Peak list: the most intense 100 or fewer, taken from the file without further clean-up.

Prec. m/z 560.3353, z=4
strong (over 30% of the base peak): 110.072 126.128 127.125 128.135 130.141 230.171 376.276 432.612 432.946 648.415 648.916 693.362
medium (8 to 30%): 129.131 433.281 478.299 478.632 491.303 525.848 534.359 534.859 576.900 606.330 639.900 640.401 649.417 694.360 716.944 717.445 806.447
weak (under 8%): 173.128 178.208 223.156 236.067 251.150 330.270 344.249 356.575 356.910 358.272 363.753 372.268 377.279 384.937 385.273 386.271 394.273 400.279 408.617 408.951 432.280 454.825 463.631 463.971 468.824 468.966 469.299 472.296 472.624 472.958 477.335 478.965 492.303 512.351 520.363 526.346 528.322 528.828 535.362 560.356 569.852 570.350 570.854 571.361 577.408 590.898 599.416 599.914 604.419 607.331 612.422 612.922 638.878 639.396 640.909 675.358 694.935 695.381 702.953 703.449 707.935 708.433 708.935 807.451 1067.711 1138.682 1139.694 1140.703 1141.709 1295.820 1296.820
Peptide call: [+229.1629]-RK[+229.1629]PLNIDHLSDDK[+229.1629]
Match probability: 99%
Measured neutral mass: 2237.312 Da
Identified fragments: Imm-H (110.072); reporter ion (126.128); reporter ion (127.125); reporter ion (128.135); reporter ion (129.131); reporter ion (130.141); int HL-CO (223.156); tag ion (230.171); int HL (251.150); b5 3+ (356.575); b5 3+ 13C (356.910); b2-NH3 2+ (363.753); b2 2+ (372.268); y1 (376.276); y1 13C (377.279); b1 (386.271); b6 3+ (394.273); b7 3+ (432.612); b7 3+ 13C (432.946); b7 3+ 13C2 (433.281); b4-NH3 2+ (468.824); b4 2+ (477.335); b8 3+ (478.299); b8 3+ 13C (478.632); b8 3+ 13C2 (478.965); y2 (491.303); y2 13C (492.303); b5-NH3 2+ (525.848); b5-NH3 2+ 13C (526.346); b5 2+ (534.359); b5 2+ 13C (534.859); b5 2+ 13C2 (535.362); b6 2+ (590.898); y3 (606.330); y3 13C (607.331); b7-NH3 2+ (639.900); b7-NH3 2+ 13C (640.401); b7-NH3 2+ 13C2 (640.909); b7 2+ (648.415); b7 2+ 13C (648.916); b7 2+ 13C2 (649.417); y4-H2O (675.358); y4 (693.362); y4 13C (694.360); b8-H2O 2+ (707.935); b8-H2O 2+ 13C (708.433); b8-H2O 2+ 13C2 (708.935); b8 2+ (716.944); b8 2+ 13C (717.445); y5 (806.447); y5 13C (807.451); b5 (1067.711); b7 (1295.820); b7 13C (1296.820)

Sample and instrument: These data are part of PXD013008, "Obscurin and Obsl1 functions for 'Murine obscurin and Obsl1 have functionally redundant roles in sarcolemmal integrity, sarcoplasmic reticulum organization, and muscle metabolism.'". The sample analysed here came from Mus musculus. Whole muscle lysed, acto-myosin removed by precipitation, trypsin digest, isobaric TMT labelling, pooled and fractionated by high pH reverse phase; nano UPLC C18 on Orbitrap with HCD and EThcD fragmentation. The sample: run type: fraction series; material: tibialis anterior muscle. Cleavage enzyme: trypsin. Spectra were recorded on LTQ Orbitrap Elite using HCD fragmentation.